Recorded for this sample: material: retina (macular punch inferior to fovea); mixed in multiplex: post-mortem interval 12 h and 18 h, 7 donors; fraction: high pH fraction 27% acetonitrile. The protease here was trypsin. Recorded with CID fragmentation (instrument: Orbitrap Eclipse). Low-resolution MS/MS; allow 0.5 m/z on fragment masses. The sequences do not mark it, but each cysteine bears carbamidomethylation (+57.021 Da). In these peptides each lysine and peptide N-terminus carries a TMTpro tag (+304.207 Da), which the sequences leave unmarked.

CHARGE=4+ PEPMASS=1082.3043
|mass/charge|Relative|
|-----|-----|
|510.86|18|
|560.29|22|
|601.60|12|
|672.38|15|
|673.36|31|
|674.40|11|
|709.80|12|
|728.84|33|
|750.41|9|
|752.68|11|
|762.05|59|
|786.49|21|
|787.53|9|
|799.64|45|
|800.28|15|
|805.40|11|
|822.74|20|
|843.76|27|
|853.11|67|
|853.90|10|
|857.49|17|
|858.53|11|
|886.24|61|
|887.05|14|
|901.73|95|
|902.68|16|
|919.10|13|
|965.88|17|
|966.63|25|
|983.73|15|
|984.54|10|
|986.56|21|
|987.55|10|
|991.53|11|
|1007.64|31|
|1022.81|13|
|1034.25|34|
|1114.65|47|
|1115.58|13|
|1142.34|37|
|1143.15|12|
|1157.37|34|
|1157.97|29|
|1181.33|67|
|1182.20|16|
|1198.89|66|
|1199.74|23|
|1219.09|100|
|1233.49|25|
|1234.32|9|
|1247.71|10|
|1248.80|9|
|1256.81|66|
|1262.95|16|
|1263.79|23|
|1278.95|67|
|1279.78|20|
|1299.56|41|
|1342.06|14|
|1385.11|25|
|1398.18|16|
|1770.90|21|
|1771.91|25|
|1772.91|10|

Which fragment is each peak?
560.29 (y4); 673.36 (y5 +L); 786.49 (y6 +L); 857.49 (y7 +A); 986.56 (y8 +E); 1114.65 (y9 +Q); 1770.90 (y15); 886.24 (y15²⁺); 965.88 (y16²⁺ +C); 1022.81 (y17²⁺ +L); 1157.37 (y20²⁺ +LGV); 1262.95 (y22²⁺ +PD); 510.86 (b4²⁺); 901.73 (b12²⁺); 1007.64 (b14²⁺ +PD); 1142.34 (b17²⁺ +LGV); 762.05 (b17³⁺); 1198.89 (b18²⁺ +L); 799.64 (b18³⁺); 1278.95 (b19²⁺ +C); 853.11 (b19³⁺); 919.10 (b21³⁺ +PT); 991.53 (b23³⁺ +GC); 1034.25 (b24³⁺ +Q); 1181.33 (b28³⁺); 1342.06 (b32³⁺); 674.40 (y5+i); 787.53 (y6+i); 858.53 (y7+i); 987.55 (y8+i); 1115.58 (y9+i); 1771.91 (y15+i)

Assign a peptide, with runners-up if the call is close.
{"KAPDAGGCLHADPDLGVLCPTGCQLQEALLQQER": "near certain, 99%"}

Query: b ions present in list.
b4, b12, b14, b17, b18, b19, b21, b23, b24, b28 and b32.

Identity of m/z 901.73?
The ion observed at m/z 901.73 is b12²⁺. It represents the first 12 residues (KAPDAGGCLHAD), charge 2+.

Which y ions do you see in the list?
y4, y5, y6, y7, y8, y9, y15, y16, y17, y20 and y22.

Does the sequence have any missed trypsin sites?
1, located after K1.